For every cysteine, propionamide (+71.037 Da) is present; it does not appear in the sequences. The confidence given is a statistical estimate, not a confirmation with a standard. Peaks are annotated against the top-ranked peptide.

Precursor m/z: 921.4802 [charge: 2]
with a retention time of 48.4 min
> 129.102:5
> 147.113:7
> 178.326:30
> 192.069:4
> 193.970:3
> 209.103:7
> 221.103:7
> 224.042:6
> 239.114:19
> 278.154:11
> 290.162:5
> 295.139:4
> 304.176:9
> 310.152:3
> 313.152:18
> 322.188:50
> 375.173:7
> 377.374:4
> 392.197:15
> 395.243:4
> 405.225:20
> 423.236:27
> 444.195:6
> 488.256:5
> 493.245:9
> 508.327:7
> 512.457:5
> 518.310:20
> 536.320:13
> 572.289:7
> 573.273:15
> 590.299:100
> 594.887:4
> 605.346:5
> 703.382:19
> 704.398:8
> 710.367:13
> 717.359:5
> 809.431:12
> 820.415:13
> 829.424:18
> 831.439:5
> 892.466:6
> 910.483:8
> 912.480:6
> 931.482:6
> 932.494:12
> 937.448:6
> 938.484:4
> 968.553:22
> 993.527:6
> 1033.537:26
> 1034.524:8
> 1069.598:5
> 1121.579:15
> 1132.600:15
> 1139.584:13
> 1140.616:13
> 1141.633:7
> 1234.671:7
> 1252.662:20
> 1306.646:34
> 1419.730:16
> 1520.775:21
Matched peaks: y1-18 at 129.102 | y1 at 147.113 | int. AH at 209.103 | int. HT-18 at 221.103 | int. HT at 239.114 | y2 at 278.154 | int. PTN-18 at 295.139 | b3-18 at 304.176 | int. AHT at 310.152 | int. PTN at 313.152 | b3 at 322.188 | y3-17 at 375.173 | y3 at 392.197 | a4 at 395.243 | b4-18 at 405.225 | b4 at 423.236 | int. PTNM at 444.195 | int. TLCV at 488.256 | y4 at 493.245 | a5 at 508.327 | b5-18 at 518.310 | b5 at 536.320 | y5-18 at 572.289 | y5-17 at 573.273 | y5 at 590.299 | y6 at 703.382 | b6 at 710.367 | b7 at 809.431 | y14-18(2+) at 820.415 | y14(2+) at 829.424 | y7 at 831.439 | b8-18 at 892.466 | b8 at 910.483 | p-18(2+) at 912.480 | y8 at 932.494 | b9-18 at 993.527 | y9 at 1033.537 | b10-18 at 1121.579 | y10 at 1132.600 | b10 at 1139.584 | b11-18 at 1234.671 | b11 at 1252.662 | y11 at 1306.646 | y12 at 1419.730 | y13 at 1520.775
Likeliest peptide: LAHTLCVTTQLPTNMK
P(correct): 90%
Other contenders: -
Elemental formula: C79H136N22O24S2 | Precursor error: -4.4 ppm | Share of listed intensity explained: 82% | Measured neutral mass: 1840.946 Da | Order not fixed by the main ion series: L1-A2

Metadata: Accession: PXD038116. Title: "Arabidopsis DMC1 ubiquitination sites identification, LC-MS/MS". Conditions of this sample: organism: Arabidopsis thaliana; material: recombinant DMC1 protein purified from Escherichia coli; treatment: in vitro ubiquitination assay. Proteolysis: trypsin. The instrument used was Orbitrap Fusion Lumos.